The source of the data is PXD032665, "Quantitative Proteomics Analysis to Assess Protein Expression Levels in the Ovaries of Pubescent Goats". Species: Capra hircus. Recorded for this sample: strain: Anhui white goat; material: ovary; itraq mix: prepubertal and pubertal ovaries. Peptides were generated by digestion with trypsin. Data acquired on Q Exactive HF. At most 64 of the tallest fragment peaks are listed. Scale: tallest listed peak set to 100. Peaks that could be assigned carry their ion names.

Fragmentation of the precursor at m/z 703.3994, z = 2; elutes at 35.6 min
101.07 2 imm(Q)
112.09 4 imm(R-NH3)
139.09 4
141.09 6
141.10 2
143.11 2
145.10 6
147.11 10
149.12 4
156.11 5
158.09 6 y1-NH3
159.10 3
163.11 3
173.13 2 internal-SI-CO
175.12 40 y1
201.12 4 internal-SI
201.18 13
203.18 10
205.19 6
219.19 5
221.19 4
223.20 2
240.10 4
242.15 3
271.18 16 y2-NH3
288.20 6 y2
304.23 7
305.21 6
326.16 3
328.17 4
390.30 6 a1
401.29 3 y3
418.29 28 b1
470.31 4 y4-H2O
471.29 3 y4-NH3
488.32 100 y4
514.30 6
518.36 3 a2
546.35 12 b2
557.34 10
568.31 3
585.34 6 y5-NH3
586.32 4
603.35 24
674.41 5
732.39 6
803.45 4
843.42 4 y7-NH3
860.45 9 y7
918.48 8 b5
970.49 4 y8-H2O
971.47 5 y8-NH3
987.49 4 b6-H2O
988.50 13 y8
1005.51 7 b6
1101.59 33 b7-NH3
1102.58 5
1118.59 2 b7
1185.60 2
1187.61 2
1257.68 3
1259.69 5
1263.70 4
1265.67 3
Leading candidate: [+304.2054]-LQEENSILR, 95%
Modified residues: an iTRAQ 8-plex tag on the N-terminus
Elemental formula: C53[13C]7H104N17[15N]O20
Monoisotopic mass: 1404.7879 Da
Intensity explained: 63%
Backbone bonds with an ion: 6 of 8
Order not fixed by the main ion series: E3-N5